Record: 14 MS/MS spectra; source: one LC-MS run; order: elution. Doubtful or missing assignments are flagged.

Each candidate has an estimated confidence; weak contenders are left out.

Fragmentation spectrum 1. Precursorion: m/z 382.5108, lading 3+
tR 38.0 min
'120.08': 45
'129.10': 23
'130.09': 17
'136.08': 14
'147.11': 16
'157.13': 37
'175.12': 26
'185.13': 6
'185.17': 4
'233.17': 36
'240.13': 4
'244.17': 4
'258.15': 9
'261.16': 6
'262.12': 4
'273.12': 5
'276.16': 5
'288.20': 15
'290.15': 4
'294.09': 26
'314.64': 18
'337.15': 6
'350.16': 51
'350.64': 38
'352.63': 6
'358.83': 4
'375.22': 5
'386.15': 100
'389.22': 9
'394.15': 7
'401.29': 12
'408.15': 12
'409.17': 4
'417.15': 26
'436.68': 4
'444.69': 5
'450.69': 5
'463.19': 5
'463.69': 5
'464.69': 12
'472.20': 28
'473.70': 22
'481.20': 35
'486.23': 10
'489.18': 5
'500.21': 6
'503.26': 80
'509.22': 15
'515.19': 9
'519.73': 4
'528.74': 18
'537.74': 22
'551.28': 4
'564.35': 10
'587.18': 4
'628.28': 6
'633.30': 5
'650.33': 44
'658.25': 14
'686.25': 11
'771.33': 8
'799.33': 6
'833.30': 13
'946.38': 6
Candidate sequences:
1. ALAAAGYDVEK, carrying a calcium ion in place of two protons (+37.947 Da) at an undetermined site, probability 0.90
Assigned peaks: 147.11 y1 +K | 276.16 y2 +E | 375.22 y3 +V | 481.20 y9++ | 537.74 y10++ +L | 358.83 y10+++ | 185.13 b2 +AL | 129.10 y1-H2O | 130.09 y1-NH3 | 258.15 y2-H2O | 436.68 y8-H2O++ | 472.20 y9-H2O++ | 528.74 y10-H2O++ | 157.13 a2 | 136.08 Imm-Y

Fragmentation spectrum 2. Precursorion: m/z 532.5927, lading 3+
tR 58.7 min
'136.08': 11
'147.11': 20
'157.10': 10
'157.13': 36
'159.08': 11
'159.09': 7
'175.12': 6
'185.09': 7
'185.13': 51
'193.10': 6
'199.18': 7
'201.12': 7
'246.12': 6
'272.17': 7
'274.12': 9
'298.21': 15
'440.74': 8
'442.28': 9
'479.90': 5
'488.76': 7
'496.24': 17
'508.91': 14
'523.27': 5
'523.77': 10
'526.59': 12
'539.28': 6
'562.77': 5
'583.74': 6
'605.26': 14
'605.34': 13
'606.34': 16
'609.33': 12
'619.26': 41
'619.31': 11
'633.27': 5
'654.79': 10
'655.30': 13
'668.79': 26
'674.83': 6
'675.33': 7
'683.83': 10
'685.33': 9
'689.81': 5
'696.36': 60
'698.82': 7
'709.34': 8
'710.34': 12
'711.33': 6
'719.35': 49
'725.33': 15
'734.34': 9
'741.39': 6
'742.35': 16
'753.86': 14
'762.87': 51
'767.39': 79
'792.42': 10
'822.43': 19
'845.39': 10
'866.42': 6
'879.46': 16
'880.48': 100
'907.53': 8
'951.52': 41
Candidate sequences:
1. ASAELALGENNEVLK and a calcium ion in place of two protons (+37.947 Da), position not fixed by the fragments, probability 0.25
Assigned peaks: 147.11 y1 +K | 562.77 y10++ | 619.31 y11++ +L | 683.83 y12++ +E | 719.35 y13++ +A | 479.90 y13+++ | 762.87 y14++ +S | 508.91 y14+++ | 159.08 b2 +AS | 674.83 y12-H2O++ | 710.34 y13-H2O++ | 753.86 y14-H2O++ | 526.59 precursor-H2O+++ | 675.33 y12-H2O++ isotope

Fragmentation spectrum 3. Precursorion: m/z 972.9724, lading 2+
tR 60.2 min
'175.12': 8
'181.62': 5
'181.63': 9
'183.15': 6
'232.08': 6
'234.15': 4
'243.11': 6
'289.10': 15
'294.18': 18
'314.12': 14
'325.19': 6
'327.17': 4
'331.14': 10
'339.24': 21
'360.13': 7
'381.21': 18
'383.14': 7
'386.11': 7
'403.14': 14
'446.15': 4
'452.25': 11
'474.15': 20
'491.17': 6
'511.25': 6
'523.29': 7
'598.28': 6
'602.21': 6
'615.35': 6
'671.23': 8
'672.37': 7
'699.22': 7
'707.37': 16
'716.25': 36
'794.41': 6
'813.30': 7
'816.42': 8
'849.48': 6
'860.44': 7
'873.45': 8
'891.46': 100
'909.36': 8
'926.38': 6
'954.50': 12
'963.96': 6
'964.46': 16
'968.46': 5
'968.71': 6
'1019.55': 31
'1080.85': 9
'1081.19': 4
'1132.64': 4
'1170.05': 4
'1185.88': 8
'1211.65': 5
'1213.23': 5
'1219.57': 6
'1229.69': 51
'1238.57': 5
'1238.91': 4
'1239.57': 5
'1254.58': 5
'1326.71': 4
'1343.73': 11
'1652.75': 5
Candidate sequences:
1. C[Pyro-carbamidomethyl]VAC[Carbamidomethyl]QNPIKPSPSAASFK, probability 0.70
Assigned peaks: 294.18 y2 +FK | 381.21 y3 +S | 452.25 y4 +A | 523.29 y5 +A | 707.37 y7 +PS | 794.41 y8 +S | 891.46 y9 +P | 1019.55 y10 +K | 1132.64 y11 +I | 1229.69 y12 +P | 615.35 y12++ | 1343.73 y13 +N | 672.37 y13++ | 816.42 y15++ +C[Carbamidomethyl]Q | 314.12 b3 +C[Pyro-carbamidomethyl]VA | 474.15 b4 +C[Carbamidomethyl] | 602.21 b5 +Q | 716.25 b6 +N | 813.30 b7 +P | 926.38 b8 +I | 1238.57 b11 +KPS | 873.45 y9-H2O | 1326.71 y13-NH3 | 699.22 b6-NH3 | 909.36 b8-NH3 | 446.15 a4 | 963.96 precursor-H2O++ | 964.46 precursor-NH3++ | 232.08 int AC[Carbamidomethyl] | 243.11 int QN | 289.10 int C[Carbamidomethyl]Q | 325.19 int NPI | 327.17 int PSAA | 331.14 int VAC[Carbamidomethyl] | 339.24 int PIK | 360.13 int AC[Carbamidomethyl]Q | 403.14 int C[Carbamidomethyl]QN | 511.25 int PSPSAA | 1239.57 b11 isotope

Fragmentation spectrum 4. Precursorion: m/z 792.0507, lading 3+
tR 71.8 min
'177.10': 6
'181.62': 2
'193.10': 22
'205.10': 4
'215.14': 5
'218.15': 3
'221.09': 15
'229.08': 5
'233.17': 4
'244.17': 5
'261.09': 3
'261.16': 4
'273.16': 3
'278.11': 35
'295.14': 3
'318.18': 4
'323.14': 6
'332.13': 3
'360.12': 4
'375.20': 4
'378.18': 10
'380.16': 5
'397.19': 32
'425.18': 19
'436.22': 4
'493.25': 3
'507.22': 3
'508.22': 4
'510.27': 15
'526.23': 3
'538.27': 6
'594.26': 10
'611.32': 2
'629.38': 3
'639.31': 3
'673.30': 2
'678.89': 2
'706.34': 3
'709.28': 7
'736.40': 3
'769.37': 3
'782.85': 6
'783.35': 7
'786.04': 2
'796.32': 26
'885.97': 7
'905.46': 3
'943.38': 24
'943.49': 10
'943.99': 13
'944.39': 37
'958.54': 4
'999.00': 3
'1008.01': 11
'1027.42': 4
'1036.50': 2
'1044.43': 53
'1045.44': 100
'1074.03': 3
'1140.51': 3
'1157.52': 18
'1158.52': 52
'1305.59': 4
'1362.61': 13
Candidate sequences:
1. [Formyl]-EAMEDGEIDGNKVTLDWAKPK, probability 0.35
Assigned peaks: 244.17 y2 +PK | 629.38 y5 +WAK | 958.54 y8 +TLD | 678.89 y12++ | 736.40 y13++ +D | 885.97 y16++ +GEI | 943.49 y17++ +D | 1008.01 y18++ +E | 229.08 b2 +[Formyl]-EA | 360.12 b3 +M | 999.00 y18-H2O++ | 332.13 a3 | 786.04 precursor-H2O+++ | 943.99 y17++ isotope

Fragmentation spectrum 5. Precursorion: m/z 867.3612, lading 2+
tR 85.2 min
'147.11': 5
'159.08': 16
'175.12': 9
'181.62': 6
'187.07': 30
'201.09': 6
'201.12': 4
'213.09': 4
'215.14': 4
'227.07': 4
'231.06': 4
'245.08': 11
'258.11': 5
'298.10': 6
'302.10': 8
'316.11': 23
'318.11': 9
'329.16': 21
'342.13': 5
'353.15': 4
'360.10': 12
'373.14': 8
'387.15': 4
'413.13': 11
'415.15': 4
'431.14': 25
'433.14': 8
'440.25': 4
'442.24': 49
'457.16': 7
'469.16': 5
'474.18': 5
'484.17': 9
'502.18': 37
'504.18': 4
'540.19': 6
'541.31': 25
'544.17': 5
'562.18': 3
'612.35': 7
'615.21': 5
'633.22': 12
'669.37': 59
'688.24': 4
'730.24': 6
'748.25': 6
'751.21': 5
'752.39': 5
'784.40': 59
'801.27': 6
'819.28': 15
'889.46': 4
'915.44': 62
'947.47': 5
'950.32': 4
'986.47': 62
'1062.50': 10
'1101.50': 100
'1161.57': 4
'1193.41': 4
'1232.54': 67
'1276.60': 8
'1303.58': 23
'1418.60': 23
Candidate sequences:
1. DAEDAMDAMDGAVLD[Dehydrated]GR, probability 0.90
Precursor mass error: +2.7 ppm; Bonds covered: 14 of 16; From protein: Serine/arginine-rich splicing factor 2 (A0A8C2MYX4); Residues: 67-83; Order taken from the database: D1-A2, D15-G16
Assigned peaks: 175.12 y1 +R | 329.16 y3 +D[Dehydrated]G | 442.24 y4 +L | 541.31 y5 +V | 612.35 y6 +A | 669.37 y7 +G | 784.40 y8 +D | 915.44 y9 +M | 986.47 y10 +A | 1101.50 y11 +D | 1232.54 y12 +M | 1303.58 y13 +A | 1418.60 y14 +D | 187.07 b2 +DA | 316.11 b3 +E | 431.14 b4 +D | 502.18 b5 +A | 633.22 b6 +M | 748.25 b7 +D | 819.28 b8 +A | 950.32 b9 +M | 1193.41 b12 +DGA | 298.10 b3-H2O | 413.13 b4-H2O | 484.17 b5-H2O | 615.21 b6-H2O | 730.24 b7-H2O | 801.27 b8-H2O | 159.08 a2 | 474.18 a5 | 201.09 int AE | 227.07 int ED-H2O | 245.08 int ED | 318.11 int DAM | 387.15 int AEDA | 433.14 int DAMD

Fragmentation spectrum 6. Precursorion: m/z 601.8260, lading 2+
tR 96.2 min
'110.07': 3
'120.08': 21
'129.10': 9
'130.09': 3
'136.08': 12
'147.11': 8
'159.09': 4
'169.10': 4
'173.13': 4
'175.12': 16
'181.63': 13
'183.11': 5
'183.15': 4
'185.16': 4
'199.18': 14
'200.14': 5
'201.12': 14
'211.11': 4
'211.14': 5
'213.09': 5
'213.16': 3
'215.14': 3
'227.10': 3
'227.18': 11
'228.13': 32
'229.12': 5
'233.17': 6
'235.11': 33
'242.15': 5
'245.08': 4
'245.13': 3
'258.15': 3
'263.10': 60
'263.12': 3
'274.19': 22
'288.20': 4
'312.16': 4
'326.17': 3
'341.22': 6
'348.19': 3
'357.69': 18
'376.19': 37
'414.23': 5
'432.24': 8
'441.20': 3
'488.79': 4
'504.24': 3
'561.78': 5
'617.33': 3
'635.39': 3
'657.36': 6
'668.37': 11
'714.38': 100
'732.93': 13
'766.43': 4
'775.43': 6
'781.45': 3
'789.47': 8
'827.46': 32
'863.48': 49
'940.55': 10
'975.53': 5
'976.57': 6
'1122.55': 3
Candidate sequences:
1. DFILPIS[Formyl]DVR, probability 0.90
Precursor mass error: +2.6 ppm; Bonds covered: 7 of 9; From protein: Monofunctional C1-tetrahydrofolate synthase, mitochondrial (Mthfd1l, G3GU10); Residues: 923-932; Order taken from the database: D1-F2, S7-D8
Assigned peaks: 175.12 y1 +R | 274.19 y2 +V | 504.24 y4 +S[Formyl]D | 617.33 y5 +I | 714.38 y6 +P | 357.69 y6++ | 827.46 y7 +L | 414.23 y7++ | 940.55 y8 +I | 263.10 b2 +DF | 376.19 b3 +I | 235.11 a2 | 348.19 a3 | 183.15 int LP-CO | 199.18 int IL-CO | 201.12 int IS[Formyl]-CO | 211.11 int IS[Formyl]-H2O | 211.14 int LP | 227.18 int IL | 229.12 int IS[Formyl] | 326.17 int PIS[Formyl] | 441.20 int PIS[Formyl]D | 120.08 Imm-F

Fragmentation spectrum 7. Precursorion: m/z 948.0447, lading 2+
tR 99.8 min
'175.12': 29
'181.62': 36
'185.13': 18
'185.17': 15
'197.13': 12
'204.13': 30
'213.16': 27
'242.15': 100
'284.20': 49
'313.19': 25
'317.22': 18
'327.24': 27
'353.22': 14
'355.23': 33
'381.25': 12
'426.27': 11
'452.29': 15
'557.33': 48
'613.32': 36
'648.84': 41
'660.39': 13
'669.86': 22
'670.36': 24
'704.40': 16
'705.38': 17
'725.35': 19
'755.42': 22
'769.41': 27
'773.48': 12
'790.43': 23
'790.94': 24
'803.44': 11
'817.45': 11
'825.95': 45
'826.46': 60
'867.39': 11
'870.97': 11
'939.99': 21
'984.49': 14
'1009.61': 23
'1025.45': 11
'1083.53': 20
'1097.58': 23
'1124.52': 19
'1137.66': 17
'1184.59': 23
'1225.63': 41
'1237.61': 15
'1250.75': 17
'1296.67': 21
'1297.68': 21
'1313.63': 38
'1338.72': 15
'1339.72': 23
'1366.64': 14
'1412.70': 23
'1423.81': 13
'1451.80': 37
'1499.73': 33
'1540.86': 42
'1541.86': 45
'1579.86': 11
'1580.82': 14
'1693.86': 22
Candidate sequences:
1. AGLLPSGPRPGYTAIQALL, probability 0.85
Precursor mass error: +3.8 ppm; Bonds covered: 7 of 18; Order taken from the database: A1-L3, S6-A14
Assigned peaks: 1540.86 y15 | 242.15 b3 +AGL | 355.23 b4 +L | 452.29 b5 +P | 1338.72 b14 | 669.86 b14++ | 1451.80 b15 +I | 1579.86 b16 +Q | 790.43 b16++ | 825.95 b17++ +A | 426.27 y4-H2O | 327.24 a4 | 1423.81 a15 | 284.20 int GLL | 313.19 int AIQ | 381.25 int GLLP | 670.36 b14++ isotope | 790.94 b16++ isotope | 826.46 b17++ isotope | 1339.72 b14 isotope | 1541.86 y15 isotope

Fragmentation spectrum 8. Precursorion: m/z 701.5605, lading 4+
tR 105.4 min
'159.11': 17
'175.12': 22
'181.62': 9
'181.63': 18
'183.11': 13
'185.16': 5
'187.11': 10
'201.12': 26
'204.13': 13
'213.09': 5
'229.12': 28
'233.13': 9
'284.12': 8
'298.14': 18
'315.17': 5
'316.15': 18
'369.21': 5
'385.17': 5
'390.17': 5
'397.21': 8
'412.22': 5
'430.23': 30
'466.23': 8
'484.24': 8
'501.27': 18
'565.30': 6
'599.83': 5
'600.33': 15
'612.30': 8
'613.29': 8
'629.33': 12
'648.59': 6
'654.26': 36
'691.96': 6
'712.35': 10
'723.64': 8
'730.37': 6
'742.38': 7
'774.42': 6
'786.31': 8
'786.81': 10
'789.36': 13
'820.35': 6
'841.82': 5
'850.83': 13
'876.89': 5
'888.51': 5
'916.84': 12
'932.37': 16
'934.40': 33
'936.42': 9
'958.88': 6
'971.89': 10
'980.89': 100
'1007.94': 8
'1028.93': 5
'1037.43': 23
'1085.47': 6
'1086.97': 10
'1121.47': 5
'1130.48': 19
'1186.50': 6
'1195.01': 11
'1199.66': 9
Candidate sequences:
1. LDSVESVLPYEYTAFDFC[Carbamidomethyl]QAPEGK + a calcium ion in place of two protons (+37.947 Da) (site open), probability 0.90
Assigned peaks: 204.13 y2 +GK | 430.23 y4 +PE | 501.27 y5 +A | 629.33 y6 +Q | 315.17 y6++ | 789.36 y7 +C[Carbamidomethyl] | 936.42 y8 +F | 786.31 y13++ | 850.83 y14++ +E | 932.37 y15++ +Y | 980.89 y16++ +P | 1037.43 y17++ +L | 1086.97 y18++ +V | 1130.48 y19++ +S | 1195.01 y20++ +E | 229.12 b2 +LD | 316.15 b3 +S | 730.37 b7 | 187.11 y2-NH3 | 412.22 y4-H2O | 484.24 y5-NH3 | 612.30 y6-NH3 | 841.82 y14-H2O++ | 971.89 y16-H2O++ | 1121.47 y19-H2O++ | 1186.50 y20-NH3++ | 298.14 b3-H2O | 397.21 b4-H2O | 613.29 b6-H2O | 712.35 b7-H2O | 201.12 a2 | 284.12 int PEG | 390.17 int PYE | 786.81 y13++ isotope

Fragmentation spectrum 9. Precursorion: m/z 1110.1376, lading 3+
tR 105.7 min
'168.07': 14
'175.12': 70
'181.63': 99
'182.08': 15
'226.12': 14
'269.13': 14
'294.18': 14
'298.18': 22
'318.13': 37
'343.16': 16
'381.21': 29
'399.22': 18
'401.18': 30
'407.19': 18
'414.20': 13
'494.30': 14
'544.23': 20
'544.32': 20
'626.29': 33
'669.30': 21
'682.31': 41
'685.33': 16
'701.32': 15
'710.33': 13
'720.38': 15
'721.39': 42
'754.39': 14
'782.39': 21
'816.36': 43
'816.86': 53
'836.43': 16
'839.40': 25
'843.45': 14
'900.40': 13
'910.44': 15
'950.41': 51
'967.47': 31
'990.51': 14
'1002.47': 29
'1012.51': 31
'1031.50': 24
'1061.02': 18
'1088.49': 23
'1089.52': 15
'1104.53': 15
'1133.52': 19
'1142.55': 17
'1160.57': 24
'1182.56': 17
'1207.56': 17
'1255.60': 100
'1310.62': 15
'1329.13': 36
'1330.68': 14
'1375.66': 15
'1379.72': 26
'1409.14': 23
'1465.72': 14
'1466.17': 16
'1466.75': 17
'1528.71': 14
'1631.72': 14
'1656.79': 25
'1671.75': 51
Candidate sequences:
1. EQDDTAAMLADFIDC[Carbamidomethyl]PPDDEKPPPDPEPDS via the M+1 peak, probability 0.60
Assigned peaks: 318.13 y3 +PDS | 544.23 y5 +PE | 950.41 y9 | 1207.56 y11 +EK | 1631.72 y15 | 816.36 y15++ | 816.86 y15++ isotope

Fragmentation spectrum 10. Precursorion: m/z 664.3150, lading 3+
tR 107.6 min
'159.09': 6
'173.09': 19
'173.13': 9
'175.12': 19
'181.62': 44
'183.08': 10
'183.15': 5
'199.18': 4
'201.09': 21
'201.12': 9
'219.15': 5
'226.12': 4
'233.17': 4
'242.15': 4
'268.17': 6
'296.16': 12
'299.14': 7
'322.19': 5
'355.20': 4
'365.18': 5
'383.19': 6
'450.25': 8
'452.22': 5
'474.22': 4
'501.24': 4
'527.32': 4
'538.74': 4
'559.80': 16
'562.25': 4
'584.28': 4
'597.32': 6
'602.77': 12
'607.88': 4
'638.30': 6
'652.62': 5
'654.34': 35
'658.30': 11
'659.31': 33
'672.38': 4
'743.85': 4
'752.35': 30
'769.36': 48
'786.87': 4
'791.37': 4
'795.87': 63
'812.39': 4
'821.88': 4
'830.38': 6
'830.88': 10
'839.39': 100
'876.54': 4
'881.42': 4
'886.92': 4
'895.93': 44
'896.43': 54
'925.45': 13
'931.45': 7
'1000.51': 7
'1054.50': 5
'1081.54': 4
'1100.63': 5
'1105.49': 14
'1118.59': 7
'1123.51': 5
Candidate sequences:
1. EALSSWLQEGVDGFQFR + a sodium ion in place of a proton (+21.982 Da) (site open), probability 0.90
Assigned peaks: 175.12 y1 +R | 322.19 y2 +F | 450.25 y3 +Q | 597.32 y4 +F | 654.34 y5 +G | 769.36 y6 +D | 925.45 y8 +GV | 538.74 y9++ +E[Cation:Na] | 602.77 y10++ +Q | 659.31 y11++ +L | 752.35 y12++ +W | 795.87 y13++ +S | 839.39 y14++ +S | 895.93 y15++ +L | 931.45 y16++ +A | 201.09 b2 +EA | 1123.51 b10 | 786.87 y13-H2O++ | 830.38 y14-H2O++ | 830.88 y14-NH3++ | 886.92 y15-H2O++ | 183.08 b2-H2O | 296.16 b3-H2O | 383.19 b4-H2O | 1105.49 b10-H2O | 173.09 a2 | 173.13 int LS-CO | 201.12 int LS | 242.15 int LQ | 159.09 Imm-W | 896.43 y15++ isotope

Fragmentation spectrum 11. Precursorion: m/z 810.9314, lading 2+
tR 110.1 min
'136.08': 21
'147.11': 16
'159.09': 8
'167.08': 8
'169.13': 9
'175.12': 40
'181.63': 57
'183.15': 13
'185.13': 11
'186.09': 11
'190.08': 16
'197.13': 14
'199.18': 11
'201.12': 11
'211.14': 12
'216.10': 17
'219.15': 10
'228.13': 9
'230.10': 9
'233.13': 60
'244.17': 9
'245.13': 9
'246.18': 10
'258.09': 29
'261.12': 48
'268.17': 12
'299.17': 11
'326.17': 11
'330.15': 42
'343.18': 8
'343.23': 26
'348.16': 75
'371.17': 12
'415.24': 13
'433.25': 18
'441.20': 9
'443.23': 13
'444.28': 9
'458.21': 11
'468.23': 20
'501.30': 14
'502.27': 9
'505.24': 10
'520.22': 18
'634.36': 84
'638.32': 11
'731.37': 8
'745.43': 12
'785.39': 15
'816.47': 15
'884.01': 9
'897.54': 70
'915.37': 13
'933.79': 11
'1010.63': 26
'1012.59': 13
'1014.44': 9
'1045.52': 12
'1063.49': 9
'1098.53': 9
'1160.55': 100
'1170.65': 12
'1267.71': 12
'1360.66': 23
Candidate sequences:
1. C[Pyro-carbamidomethyl]PLPC[Carbamidomethyl]ISPLVGTPVK, probability 0.70
Assigned peaks: 147.11 y1 +K | 246.18 y2 +V | 343.23 y3 +P | 444.28 y4 +T | 501.30 y5 +G | 897.54 y9 | 1010.63 y10 +I | 1170.65 y11 +C[Carbamidomethyl] | 1267.71 y12 +P | 634.36 y12++ | 371.17 int LPC[Carbamidomethyl] | 458.21 int PC[Carbamidomethyl]IS | 468.23 int PLPC[Carbamidomethyl]

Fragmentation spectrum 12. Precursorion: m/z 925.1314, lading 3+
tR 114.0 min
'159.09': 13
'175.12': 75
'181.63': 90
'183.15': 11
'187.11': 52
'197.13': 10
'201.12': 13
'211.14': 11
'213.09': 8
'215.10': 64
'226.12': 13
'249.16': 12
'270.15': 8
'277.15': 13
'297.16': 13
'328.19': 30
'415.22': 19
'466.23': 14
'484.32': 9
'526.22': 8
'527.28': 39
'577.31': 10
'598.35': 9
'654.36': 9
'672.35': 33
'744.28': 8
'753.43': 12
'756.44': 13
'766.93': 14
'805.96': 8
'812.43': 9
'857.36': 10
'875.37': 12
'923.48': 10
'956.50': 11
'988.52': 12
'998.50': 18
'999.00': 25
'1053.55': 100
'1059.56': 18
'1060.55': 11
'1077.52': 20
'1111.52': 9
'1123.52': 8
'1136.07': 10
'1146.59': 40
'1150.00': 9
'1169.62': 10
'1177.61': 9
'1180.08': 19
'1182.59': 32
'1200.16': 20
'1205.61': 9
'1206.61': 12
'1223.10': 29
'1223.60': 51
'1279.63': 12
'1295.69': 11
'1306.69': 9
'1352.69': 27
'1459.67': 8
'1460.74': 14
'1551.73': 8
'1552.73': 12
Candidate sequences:
1. DVLSSFQGLC[Carbamidomethyl]EALGLEPGGGLPQYHK via the M+1 peak, probability 0.90
Bonds covered: 11 of 25; Order taken from the database: D1-V2, F6-Q7, G8-L13, G18-L21, P22-K26
Assigned peaks: 672.35 y5 | 956.50 y9 | 1053.55 y10 +P | 527.28 y10++ | 1182.59 y11 +E | 1295.69 y12 +L | 1352.69 y13 +G | 998.50 y19++ | 1136.07 y21++ +FQ | 1223.10 y23++ +SS | 215.10 b2 +DV | 328.19 b3 +L | 415.22 b4 +S | 187.11 a2 | 999.00 y19++ isotope | 1223.60 y23++ isotope

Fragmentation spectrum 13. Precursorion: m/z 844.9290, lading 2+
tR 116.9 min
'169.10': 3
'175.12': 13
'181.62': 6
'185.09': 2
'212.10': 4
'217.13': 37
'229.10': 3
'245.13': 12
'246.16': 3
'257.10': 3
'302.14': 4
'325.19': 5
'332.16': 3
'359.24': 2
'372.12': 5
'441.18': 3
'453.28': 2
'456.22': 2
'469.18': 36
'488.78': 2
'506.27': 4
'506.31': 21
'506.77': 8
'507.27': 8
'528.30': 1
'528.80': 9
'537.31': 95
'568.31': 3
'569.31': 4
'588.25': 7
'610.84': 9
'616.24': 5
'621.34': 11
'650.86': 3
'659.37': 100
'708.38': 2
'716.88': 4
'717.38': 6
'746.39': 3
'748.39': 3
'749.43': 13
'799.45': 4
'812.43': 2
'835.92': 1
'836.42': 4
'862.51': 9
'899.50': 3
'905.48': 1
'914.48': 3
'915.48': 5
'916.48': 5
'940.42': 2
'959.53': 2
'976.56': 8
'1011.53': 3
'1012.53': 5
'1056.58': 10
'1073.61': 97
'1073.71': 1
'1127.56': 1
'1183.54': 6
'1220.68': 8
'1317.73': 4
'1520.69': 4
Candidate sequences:
1. C[Pyro-carbamidomethyl]LDPFPNLKDFLAR, probability 0.75
Assigned peaks: 175.12 y1 +R | 246.16 y2 +A | 359.24 y3 +L | 506.31 y4 +F | 621.34 y5 +D | 749.43 y6 +K | 862.51 y7 +L | 976.56 y8 +N | 488.78 y8++ | 1073.61 y9 +P | 537.31 y9++ | 1220.68 y10 +F | 610.84 y10++ | 1317.73 y11 +P | 659.37 y11++ | 716.88 y12++ +D | 257.10 b2 +C[Pyro-carbamidomethyl]L | 372.12 b3 +D | 469.18 b4 +P | 616.24 b5 +F | 940.42 b8 +PNL | 1183.54 b10 +KD | 959.53 y8-NH3 | 1056.58 y9-NH3 | 528.30 y9-H2O++ | 528.80 y9-NH3++ | 650.86 y11-NH3++ | 708.38 y12-NH3++ | 229.10 a2 | 441.18 a4 | 588.25 a5 | 835.92 precursor-H2O++ | 836.42 precursor-NH3++ | 212.10 int PN | 217.13 int PF-CO | 245.13 int PF | 325.19 int PNL | 453.28 int PNLK | 456.22 int PFPN | 568.31 int PNLKD | 569.31 int PFPNL | 717.38 y12++ isotope

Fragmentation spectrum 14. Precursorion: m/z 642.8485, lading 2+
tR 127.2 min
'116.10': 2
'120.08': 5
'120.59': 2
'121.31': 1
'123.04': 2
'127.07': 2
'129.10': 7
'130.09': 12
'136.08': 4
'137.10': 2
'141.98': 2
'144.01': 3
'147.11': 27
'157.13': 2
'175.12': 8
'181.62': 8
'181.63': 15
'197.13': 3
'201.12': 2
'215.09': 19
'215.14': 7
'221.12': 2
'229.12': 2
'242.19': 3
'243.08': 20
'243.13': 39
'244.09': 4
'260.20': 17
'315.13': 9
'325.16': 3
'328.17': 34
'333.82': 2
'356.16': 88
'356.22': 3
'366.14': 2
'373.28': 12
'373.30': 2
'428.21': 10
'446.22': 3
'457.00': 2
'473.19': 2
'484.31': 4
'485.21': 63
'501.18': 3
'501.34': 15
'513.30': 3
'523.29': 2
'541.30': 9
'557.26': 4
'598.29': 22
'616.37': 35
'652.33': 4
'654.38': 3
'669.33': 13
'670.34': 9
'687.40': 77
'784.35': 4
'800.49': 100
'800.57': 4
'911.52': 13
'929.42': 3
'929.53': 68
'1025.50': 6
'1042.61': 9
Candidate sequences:
1. C[Pyro-carbamidomethyl]VLELADQILK, probability 0.75
Assigned peaks: 147.11 y1 +K | 260.20 y2 +L | 373.28 y3 +I | 501.34 y4 +Q | 616.37 y5 +D | 687.40 y6 +A | 800.49 y7 +L | 929.53 y8 +E | 1042.61 y9 +L | 243.08 b2 +C[Pyro-carbamidomethyl]V | 356.16 b3 +L | 485.21 b4 +E | 598.29 b5 +L | 669.33 b6 +A | 784.35 b7 +D | 1025.50 b9 +QI | 129.10 y1-H2O | 130.09 y1-NH3 | 242.19 y2-H2O | 484.31 y4-NH3 | 911.52 y8-H2O | 513.30 y9-NH3++ | 215.09 a2 | 328.17 a3 | 215.14 int LE-CO | 243.13 int LE | 244.09 int DQ | 315.13 int ADQ | 356.22 int LEL | 428.21 int LADQ

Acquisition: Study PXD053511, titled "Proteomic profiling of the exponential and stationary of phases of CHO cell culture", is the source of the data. Origin (species): Cricetulus griseus. Cells treated briefly with cycloheximide, pelleted, RIPA lysis with sonication, semi-automated SP3 tryptic digestion; nano-LC C18 (50 cm PepMap) 140 min gradient, Orbitrap Eclipse positive-mode DDA with HCD, Orbitrap MS2. Sample details: strain: CHO-K1GS (non-antibody producing); material: cell pellet; medium: CD FortiCHO with 4 mM L-glutamine; treatment: cycloheximide before harvest; dose: 100 µg/ml for 5 min; time: 96 h (exponential phase). Protease: trypsin. Fragmentation: HCD; instrument: Orbitrap Eclipse.